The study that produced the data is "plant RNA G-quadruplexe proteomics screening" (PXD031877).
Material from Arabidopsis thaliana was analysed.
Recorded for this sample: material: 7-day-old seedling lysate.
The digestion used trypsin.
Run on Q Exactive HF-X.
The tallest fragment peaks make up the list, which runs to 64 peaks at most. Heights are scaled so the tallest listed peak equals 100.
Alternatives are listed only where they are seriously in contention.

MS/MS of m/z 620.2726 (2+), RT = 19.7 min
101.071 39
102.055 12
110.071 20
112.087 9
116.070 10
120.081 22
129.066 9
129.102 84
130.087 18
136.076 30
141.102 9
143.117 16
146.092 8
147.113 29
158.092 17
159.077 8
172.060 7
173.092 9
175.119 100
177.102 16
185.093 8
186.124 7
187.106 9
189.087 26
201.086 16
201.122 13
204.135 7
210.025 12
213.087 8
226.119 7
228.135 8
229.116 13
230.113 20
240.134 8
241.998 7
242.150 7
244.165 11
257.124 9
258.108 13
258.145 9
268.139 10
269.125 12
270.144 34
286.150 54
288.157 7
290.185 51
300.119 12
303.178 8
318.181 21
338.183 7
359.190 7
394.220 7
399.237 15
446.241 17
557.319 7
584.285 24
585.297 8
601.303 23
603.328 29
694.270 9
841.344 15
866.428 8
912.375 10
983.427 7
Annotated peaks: y1 +R 175.119, y5 694.270, y6 +F 841.344, y7 +A 912.375, y8 +A 983.427, b2 +AG 129.066, b3 +Q 257.124, y1-NH3 158.092, a2 101.071, imm. R-NH3 112.087, imm. F 120.081
Candidates:
#1 AGQAAFGNM(cam)C(cam)R 70%
#2 anything else 30%
Precursor neutral mass: 1238.531 Da